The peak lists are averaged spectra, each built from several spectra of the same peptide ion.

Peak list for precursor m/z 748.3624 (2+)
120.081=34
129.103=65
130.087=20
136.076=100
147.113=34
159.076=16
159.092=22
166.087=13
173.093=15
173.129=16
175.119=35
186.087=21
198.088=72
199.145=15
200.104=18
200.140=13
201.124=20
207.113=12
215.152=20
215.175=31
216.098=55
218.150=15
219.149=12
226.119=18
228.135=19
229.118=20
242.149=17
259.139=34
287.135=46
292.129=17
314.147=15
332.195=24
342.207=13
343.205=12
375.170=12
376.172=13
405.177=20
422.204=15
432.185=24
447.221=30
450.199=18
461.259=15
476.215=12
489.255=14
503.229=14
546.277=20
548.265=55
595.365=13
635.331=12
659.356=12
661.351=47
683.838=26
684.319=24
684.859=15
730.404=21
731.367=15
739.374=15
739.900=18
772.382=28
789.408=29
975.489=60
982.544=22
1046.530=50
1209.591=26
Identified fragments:
  129.103 y1-H2O
  130.087 y1-NH3
  136.076 immonium Y
  147.113 y1
  159.076 b2
  159.092 immonium W
  186.087 int NA
  198.088 b3-H2O
  200.140 y2-H2O
  201.124 y2-NH3
  216.098 b3
  218.150 y2
  242.149 int QL
  259.139 a4
  287.135 b4
  292.129 int GAY
  332.195 y3
  422.204 a5
  432.185 b5-H2O
  447.221 y4
  450.199 b5
  503.229 b6-H2O
  548.265 y5
  661.351 y6
  772.382 y7-NH3
  789.408 y7
  975.489 y8
  1046.530 y9
  1209.591 y10
ID: ASGAYAWQLTDNAK
Match probability: 99%
Also possible: n/a
Formula: C66H98N18O22
Species: Escherichia coli
Order not shown by the fragments: A1-S2

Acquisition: The sample was sourced from Escherichia coli. Peptide fragmentation: HCD.